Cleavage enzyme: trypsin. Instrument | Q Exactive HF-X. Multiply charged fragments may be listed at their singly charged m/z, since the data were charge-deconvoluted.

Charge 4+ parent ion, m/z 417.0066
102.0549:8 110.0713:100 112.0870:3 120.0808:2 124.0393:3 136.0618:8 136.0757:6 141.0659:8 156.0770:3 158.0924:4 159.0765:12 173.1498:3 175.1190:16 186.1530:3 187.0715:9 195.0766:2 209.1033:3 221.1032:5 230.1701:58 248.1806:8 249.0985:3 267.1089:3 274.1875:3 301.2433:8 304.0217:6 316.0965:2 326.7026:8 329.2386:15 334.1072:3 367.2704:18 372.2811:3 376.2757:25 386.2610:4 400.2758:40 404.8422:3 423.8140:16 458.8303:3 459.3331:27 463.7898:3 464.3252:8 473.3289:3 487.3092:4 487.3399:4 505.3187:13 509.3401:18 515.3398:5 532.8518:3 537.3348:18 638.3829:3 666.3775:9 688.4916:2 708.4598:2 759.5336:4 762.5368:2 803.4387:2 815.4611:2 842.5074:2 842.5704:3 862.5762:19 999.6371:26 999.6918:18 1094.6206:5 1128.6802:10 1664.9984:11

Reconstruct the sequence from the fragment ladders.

Precursor record: m/z 417.0066 | charge 4+ | neutral mass 1663.997 Da.

The y series goes from the C-terminus, and its starting value is water plus a proton (19.018):
y1 376.2757: +357.2579 = K(+229.16)
y2 505.3187: +129.0430 = E
y3 862.5762: +357.2575 = K(+229.16)
y4 999.6371: +137.0609 = H
y5 1128.6802: +129.0431 = E
MH+ exceeds the last y ion by 536.32, corresponding to a gap, left open

Stepping through the b ions from the N-terminus, beginning from a proton (1.007):
b1 329.2386: +328.2313 = V with the terminal +229.16
b2 400.2758: +71.0372 = A
b3 537.3348: +137.0590 = H
b4 666.3775: +129.0427 = E
b5 803.4387: +137.0612 = H
Subtract the last b ion from the whole peptide (MH+, less water): 843.56 = a gap, left open

We match the spectrum to (tmt)-VAHEHK(tmt)EK(tmt), calculated mass 1663.998 Da.

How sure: very strong
Marked peaks:
110.0713 Imm-H
230.1701 cleaved tag
400.2758 b2
999.6371 y4
376.2757 y1
862.5762 y3
537.3348 b3
509.3401 a3
329.2386 b1
505.3187 y2
1664.9984 precursor
1128.6802 y5
666.3775 b4
102.0549 Imm-E
301.2433 a1
487.3092 y2-H2O
372.2811 a2
638.3829 a4
209.1033 internal-AH
249.0985 internal-HE-H2O
267.1089 internal-HE
803.4387 b5